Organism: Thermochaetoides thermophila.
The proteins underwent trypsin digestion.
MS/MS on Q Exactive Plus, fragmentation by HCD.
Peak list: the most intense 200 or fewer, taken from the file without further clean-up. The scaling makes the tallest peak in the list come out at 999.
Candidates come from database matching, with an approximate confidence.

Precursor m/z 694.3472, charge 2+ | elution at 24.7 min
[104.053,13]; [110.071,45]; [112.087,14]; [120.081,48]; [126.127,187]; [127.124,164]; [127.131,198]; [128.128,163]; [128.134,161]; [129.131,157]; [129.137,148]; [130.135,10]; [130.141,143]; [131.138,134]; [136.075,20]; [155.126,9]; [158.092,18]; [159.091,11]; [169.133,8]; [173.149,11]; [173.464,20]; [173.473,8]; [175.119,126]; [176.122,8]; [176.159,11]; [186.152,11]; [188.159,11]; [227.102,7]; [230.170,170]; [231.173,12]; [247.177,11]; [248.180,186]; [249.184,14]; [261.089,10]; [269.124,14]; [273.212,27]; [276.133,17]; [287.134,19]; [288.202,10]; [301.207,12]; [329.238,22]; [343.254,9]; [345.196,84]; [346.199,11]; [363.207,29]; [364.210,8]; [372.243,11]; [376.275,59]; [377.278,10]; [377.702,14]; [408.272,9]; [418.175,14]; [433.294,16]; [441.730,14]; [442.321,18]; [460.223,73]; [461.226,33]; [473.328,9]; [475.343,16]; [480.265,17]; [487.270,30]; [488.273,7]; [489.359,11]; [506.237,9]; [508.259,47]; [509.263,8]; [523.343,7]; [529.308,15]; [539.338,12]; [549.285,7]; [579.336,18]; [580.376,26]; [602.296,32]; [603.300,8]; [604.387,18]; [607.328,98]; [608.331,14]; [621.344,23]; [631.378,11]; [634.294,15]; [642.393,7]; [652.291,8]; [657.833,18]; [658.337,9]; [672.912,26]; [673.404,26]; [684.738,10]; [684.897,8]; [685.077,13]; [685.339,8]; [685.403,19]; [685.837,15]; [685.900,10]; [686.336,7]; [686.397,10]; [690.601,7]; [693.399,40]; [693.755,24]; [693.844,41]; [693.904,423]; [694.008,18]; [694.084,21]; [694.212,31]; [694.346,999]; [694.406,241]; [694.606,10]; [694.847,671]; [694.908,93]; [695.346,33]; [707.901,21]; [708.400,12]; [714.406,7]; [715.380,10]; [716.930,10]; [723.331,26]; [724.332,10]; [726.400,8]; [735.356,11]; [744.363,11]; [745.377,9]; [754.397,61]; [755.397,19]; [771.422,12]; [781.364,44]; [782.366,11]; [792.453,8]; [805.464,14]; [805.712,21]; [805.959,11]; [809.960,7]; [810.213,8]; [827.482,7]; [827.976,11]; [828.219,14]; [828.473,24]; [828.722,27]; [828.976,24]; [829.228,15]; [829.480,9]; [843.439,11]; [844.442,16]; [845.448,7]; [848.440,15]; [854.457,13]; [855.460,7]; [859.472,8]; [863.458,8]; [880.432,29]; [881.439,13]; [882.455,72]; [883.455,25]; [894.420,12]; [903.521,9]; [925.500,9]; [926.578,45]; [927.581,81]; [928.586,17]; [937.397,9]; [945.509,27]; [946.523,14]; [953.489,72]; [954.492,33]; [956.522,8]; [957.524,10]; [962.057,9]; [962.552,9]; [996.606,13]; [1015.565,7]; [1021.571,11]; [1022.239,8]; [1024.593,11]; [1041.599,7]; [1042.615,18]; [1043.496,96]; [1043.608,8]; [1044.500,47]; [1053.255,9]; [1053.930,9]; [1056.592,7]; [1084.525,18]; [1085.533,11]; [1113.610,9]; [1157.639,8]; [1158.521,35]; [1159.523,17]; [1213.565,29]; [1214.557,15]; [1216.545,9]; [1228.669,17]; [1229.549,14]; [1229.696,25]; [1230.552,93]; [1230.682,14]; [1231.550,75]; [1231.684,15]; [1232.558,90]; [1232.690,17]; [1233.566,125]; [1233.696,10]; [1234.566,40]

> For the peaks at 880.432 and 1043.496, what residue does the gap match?
Peak-to-peak difference 163.064; matches tyrosine (Y), residue mass 163.063.

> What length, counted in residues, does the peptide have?
Residues: 9.

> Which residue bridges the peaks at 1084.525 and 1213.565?
The residue matching the gap of 129.040 is glutamate (E), residue mass 129.043.

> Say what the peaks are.
694.346 = parent^2, 694.847 = parent^2+i, 127.131 = reporter ion, 126.127 = reporter ion, 230.170 = whole tag, 127.124 = reporter ion, 128.128 = reporter ion, 128.134 = reporter ion, 129.131 = reporter ion, 129.137 = reporter ion, 130.141 = reporter ion, 131.138 = reporter ion, 175.119 = y(1), 607.328 = b(3), 1043.496 = y(8), 345.196 = b(1), 953.489 = b(6), 882.455 = b(5), 754.397 = b(4), 120.081 = immonium F, 1044.500 = y(8)+i, 508.259 = b(2), 781.364 = y(6), 695.346 = parent^2+2i, 954.492 = b(6)+i, 880.432 = y(7), 1213.565 = b(8), 883.455 = b(5)+i, 136.075 = immonium Y, 287.134 = y(2)-NH3, 755.397 = b(4)+i, 1084.525 = b(7), 158.092 = y(1)-NH3, 579.336 = a(3), 480.265 = a(2), 685.837 = parent-NH3^2, 634.294 = y(5), 112.087 = immonium R-NH3, 608.331 = b(3)+i, 418.175 = y(3)-NH3, 854.457 = a(5), 104.053 = immonium M, 881.439 = y(7)+i, 231.173 = whole tag+i, 1085.533 = b(7)+i, 782.366 = y(6)+i, 346.199 = b(1)+i, 130.135 = reporter ion, 506.237 = y(4), 925.500 = a(6), 176.122 = y(1)+i, 685.339 = parent-H2O^2, 726.400 = a(4), 509.263 = b(2)+i, 686.336 = parent-NH3^2+i, 855.460 = a(5)+i

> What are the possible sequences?
(tmt)-DYVFQAMER, probability 0.99

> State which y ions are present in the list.
y1, y4, y5, y6, y7 and y8.

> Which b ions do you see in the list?
b1, b2, b3, b4, b5, b6, b7 and b8.

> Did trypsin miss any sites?
Count: 0.

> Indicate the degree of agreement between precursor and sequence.
A theoretical m/z of 694.3475 puts the error at -0.5 ppm.